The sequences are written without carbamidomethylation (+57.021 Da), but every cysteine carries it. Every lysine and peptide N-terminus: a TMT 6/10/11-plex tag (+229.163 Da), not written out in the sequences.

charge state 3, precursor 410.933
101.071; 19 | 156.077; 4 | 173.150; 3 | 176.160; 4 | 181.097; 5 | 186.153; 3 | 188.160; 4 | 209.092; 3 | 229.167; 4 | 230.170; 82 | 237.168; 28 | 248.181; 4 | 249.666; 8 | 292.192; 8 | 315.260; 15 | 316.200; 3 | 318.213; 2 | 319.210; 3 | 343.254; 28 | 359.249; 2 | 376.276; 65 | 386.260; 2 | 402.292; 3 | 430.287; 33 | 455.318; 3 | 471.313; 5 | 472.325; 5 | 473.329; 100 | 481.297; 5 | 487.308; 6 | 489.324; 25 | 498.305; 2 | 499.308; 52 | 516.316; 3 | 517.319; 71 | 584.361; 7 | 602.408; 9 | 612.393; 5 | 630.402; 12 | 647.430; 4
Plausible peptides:
- ISSLQPK, probability 99%
Monoisotopic mass: 1229.7749 Da
Share of listed intensity explained: 86%
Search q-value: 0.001
Assignments: [(473.329, "y2"), (230.170, "intact tag"), (517.319, "b3"), (376.276, "y1"), (499.308, "b3-H2O"), (430.287, "b2"), (237.168, "y2^2+"), (343.254, "b1"), (489.324, "a3"), (101.071, "Q immonium"), (315.260, "a1"), (630.402, "b4"), (602.408, "a4"), (584.361, "y3-NH3"), (612.393, "b4-H2O"), (402.292, "a2"), (455.318, "y2-H2O"), (359.249, "y1-NH3")]

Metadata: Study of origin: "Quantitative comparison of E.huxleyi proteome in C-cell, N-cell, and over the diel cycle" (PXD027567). Taxon: Emiliania huxleyi. Digestion of the proteins employed trypsin. Setup: Q Exactive HF, HCD.